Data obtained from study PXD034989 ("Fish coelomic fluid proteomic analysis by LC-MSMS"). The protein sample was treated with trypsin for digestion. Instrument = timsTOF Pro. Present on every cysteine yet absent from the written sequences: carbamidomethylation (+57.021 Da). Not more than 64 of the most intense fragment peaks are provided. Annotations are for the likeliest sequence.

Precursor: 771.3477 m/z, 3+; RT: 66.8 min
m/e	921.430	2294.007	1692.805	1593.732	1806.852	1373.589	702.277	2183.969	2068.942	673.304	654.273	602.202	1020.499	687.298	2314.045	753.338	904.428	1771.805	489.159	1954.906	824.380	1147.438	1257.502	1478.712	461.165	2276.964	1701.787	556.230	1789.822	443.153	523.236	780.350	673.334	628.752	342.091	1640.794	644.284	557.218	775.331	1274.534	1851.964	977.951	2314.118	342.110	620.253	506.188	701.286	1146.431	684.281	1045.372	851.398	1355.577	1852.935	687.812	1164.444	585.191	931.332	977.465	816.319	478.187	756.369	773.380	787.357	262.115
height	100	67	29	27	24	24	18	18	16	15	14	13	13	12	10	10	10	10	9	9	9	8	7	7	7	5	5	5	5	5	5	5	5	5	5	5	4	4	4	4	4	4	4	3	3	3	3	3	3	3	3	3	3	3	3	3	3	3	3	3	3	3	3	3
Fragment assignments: 523.236: y4, 654.273: y5, 753.338: y6, 824.380: y7, 921.430: y8, 1020.499: y9, 1478.712: y13, 1593.732: y14, 1692.805: y15, 1806.852: y16, 977.465: y17(2+), 2068.942: y18, 2183.969: y19, 506.188: b4, 1164.444: b10, 780.350: b14(2+), 1789.822: b16, 673.334: y12-H2O(2+), 342.091: b3-NH3, 489.159: b4-NH3, 701.286: b6-H2O, 702.277: b6-NH3, 816.319: b7-H2O, 931.332: b8-H2O, 1045.372: b9-H2O, 1146.431: b10-H2O, 1274.534: b11-H2O, 1373.589: b12-H2O, 687.298: b12-H2O(2+), 1771.805: b16-H2O, 644.284: int(PAVMMN)
Proposed sequence: QDDFNVDDNTKVPAVMMNMK
Match confidence: confident
Other possibilities: none close
Formula: C96H154N26O34S3 | Theoretical neutral mass: 2311.0283 Da | Precursor mass error: -3.0 ppm | Share of listed intensity explained: 63% | Neutral mass: 2311.021 Da